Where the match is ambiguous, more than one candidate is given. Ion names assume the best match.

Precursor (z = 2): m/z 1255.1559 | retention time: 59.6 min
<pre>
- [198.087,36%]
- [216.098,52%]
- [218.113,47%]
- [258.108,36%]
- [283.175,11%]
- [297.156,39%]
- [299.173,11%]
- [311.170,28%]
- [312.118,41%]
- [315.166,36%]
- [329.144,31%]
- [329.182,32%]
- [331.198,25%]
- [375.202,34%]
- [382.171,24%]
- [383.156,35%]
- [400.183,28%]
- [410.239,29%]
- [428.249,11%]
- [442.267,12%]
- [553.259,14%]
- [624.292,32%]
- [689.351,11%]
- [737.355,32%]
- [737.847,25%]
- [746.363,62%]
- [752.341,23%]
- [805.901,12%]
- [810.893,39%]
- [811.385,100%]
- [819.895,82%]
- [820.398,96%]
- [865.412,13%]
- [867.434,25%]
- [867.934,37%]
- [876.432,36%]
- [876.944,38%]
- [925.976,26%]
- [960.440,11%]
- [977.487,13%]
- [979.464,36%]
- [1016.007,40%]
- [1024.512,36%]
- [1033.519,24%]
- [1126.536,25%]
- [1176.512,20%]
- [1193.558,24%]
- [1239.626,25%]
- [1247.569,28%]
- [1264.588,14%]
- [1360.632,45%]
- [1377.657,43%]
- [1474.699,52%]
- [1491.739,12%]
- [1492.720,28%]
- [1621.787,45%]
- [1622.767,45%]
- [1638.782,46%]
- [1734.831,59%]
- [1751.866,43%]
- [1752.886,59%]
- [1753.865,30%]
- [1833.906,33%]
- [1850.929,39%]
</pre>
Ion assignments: 811.39 = b17-NH3++ | 820.40 = b17++ M+1 | 819.90 = b17++ | 746.36 = b16++ | 1734.83 = b18-NH3 | 216.10 = internal NT | 1474.70 = b16-NH3 | 218.11 = y2 | 1638.78 = b17 | 1621.79 = b17-NH3 | 1360.63 = b15-NH3 | 1751.87 = b18 | 1377.66 = b15 | 312.12 = b3-NH3 | 1850.93 = b19 | 810.89 = b17-H2O++ | 297.16 = internal VNT-H2O | 867.93 = b18-NH3++ | 258.11 = b2 | 315.17 = internal VNT | 1024.51 = b21-H2O++ | 876.43 = b18++ | 198.09 = internal NT-H2O | 383.16 = b4-NH3 | 375.20 = internal LNF | 1833.91 = b19-NH3 | 329.18 = internal NTI | 624.29 = b7-NH3 | 737.36 = b16-H2O++ | 329.14 = b3 | 1247.57 = b14-NH3 | 400.18 = b4 | 311.17 = internal NTI-H2O | 925.98 = b19++ | 331.20 = y3 | 737.85 = b16-NH3++ | 867.43 = b18-H2O++ | 382.17 = b4-H2O | 1033.52 = b21++ | 1193.56 = b13 | 1176.51 = b13-NH3 | 1264.59 = b14 | 553.26 = b6-NH3 | 977.49 = b11 | 1491.74 = b16 | 442.27 = internal NTIL | 960.44 = b11-NH3 | 689.35 = b15++ | 299.17 = internal ALN | 428.25 = internal IVNT
ID: QEAALGAGAAHSEALNFIVNTILAQ (0.99)
Mods: none
Theoretical neutral mass: 2508.2973 Da
Intensity explained: 81%
Measured neutral mass: 2508.297 Da
Specificity: one end was not made by the enzyme

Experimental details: The sample was taken from Salmonella enterica subsp. enterica serovar Cerro. Streptavidin bead pull-down with biotinylated DNA probes, SDS-PAGE, in-gel trypsin digestion, Strata X desalting, nano-LC C18 (44 min gradient), Q Exactive HCD MS/MS, Mascot search. Experimental condition: strain: Cerro 87; material: cell lysate pull-down; medium: LB; treatment: PT-modified DNA probe B12 pull-down. The proteins had been digested by trypsin. Mass spectrometer used: Q Exactive.